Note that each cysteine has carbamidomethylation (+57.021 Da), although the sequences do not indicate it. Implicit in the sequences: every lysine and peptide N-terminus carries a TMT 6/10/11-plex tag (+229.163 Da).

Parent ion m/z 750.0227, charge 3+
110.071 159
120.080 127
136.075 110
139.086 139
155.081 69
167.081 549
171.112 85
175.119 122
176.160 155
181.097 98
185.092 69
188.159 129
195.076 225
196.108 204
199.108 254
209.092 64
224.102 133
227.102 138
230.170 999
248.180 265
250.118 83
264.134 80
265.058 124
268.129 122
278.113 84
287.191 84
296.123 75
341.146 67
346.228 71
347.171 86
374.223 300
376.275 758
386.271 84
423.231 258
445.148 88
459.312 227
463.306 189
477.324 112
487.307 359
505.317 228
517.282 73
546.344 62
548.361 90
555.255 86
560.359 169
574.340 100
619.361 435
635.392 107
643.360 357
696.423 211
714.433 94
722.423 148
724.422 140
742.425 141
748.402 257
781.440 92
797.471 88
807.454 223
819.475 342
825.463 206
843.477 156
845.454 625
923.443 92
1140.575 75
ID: GSLSS(ph)VTPS(ph)PTPENEK (55%) or GSLSS(ph)VTPSPT(ph)PENEK (20%) or GSLSSVT(ph)PS(ph)PTPENEK (10%) or GSLSS(ph)VT(ph)PSPTPENEK (5%)
Too few site-determining ions to place the modification firmly.
Organism: Homo sapiens
Peaks accounted for (top candidate):
m/z 376.28: y1
m/z 505.32: y2
m/z 619.36: y3
m/z 748.40: y4
m/z 845.45: y5
m/z 423.23: y5++
m/z 287.19: b1
m/z 374.22: b2
m/z 487.31: b3
m/z 574.34: b4
m/z 643.36: b5-H3PO4
m/z 742.43: b6-H3PO4
m/z 843.48: b7-H3PO4
m/z 923.44: b7-H2O
m/z 346.23: a2
m/z 459.31: a3
m/z 546.34: a4
m/z 341.15: internal PEN
m/z 230.17: cleaved tag

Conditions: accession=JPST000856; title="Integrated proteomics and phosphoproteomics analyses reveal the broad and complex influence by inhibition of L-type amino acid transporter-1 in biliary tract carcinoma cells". The sample is from Homo sapiens. Experimental condition: strain: KKU-100; material: biliary tract cancer cells; extract: IMAC phosphopeptide enrichment. The protease used was trypsin. Measured on Q Exactive.